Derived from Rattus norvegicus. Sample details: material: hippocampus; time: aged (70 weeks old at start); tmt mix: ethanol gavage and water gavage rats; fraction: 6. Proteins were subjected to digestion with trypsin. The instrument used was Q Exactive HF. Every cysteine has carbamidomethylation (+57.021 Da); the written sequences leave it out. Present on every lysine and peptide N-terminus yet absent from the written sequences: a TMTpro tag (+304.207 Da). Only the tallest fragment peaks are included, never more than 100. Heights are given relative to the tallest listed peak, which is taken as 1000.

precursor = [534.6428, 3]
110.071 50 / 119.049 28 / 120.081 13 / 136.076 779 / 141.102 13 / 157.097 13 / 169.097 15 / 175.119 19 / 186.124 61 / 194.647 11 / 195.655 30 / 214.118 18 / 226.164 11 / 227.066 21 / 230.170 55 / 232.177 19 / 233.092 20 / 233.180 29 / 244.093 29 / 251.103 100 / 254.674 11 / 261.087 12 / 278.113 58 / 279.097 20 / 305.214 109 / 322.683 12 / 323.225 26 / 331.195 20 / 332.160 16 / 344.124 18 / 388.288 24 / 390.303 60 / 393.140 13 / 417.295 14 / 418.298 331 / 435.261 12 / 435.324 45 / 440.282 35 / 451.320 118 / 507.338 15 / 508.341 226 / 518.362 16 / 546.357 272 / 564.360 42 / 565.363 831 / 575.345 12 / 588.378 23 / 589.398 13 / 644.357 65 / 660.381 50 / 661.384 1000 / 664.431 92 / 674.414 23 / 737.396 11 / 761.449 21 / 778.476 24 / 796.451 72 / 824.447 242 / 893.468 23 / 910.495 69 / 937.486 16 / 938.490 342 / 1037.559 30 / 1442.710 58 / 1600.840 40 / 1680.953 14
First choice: LQDYNVGGK
P(correct): 0.99
Modified residues: only the fixed ones
Elemental formula: C59[13C]14H118N14[15N]4O21
Error: -0.3 ppm
Explained intensity: 85%
Cleavages seen: 8 of 8
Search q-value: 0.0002
Neutral mass: 1600.907 Da
Order taken from the database: none
Ions assigned:
y1	451.320
y1(2+)	226.164
y2	508.341
y2(2+)	254.674
y3	565.363
y4	664.431
y5	778.476
b1	418.298
b2	546.357
b3	661.384
b4	824.447
b5	938.490
b6	1037.559
y5-NH3	761.449
b3-NH3	644.357
a1	390.303
a2	518.362
a4	796.451
a5	910.495
internal VG	157.097
internal NV-CO	186.124
internal NV	214.118
internal QD	244.093
internal DY-CO	251.103
internal YN	278.113
internal DY	279.097
internal DYN	393.140
immonium Y	136.076
cleaved tag	305.214